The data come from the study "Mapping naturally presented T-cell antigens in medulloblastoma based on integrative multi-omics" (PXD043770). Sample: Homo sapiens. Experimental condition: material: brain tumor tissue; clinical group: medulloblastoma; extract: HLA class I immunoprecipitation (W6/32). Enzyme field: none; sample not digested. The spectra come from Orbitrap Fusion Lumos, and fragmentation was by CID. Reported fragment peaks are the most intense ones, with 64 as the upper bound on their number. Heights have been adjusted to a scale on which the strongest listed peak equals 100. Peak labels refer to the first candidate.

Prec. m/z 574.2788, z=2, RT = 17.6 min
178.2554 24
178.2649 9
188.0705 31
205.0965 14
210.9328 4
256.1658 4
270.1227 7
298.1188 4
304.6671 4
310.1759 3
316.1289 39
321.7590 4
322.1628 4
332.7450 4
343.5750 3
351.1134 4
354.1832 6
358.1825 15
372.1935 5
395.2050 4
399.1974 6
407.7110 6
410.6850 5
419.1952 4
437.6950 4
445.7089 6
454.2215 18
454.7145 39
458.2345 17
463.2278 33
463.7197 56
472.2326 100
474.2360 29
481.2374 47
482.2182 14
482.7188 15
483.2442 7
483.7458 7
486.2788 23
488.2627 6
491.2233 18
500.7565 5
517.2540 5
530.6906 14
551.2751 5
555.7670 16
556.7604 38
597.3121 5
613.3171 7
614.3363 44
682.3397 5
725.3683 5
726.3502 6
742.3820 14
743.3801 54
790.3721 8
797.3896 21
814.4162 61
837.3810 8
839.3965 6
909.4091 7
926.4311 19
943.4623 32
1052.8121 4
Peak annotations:
mz,ion
205.0965,y(1) +W
790.3721,y(6)
517.2540,y(8)++ +SR
358.1825,b(3) +NSR
486.2788,b(4) +K
614.3363,b(5) +Q
743.3801,b(6) +E
372.1935,b(6)++
814.4162,b(7) +A
407.7110,b(7)++
943.4623,b(8) +E
472.2326,b(8)++
316.1289,y(2)-H2O
597.3121,b(5)-NH3
725.3683,b(6)-H2O
726.3502,b(6)-NH3
797.3896,b(7)-NH3
399.1974,b(7)-NH3++
926.4311,b(8)-NH3
463.2278,b(8)-H2O++
463.7197,b(8)-NH3++
Likeliest peptide: NSRKQEAEW (0.99)
Mods: none
Formula: C48H74N16O17
Monoisotopic mass: 1146.5418 Da
Error: +1.1 ppm
Backbone bonds with an ion: 7 of 8
Order not shown by the fragments: S2-R3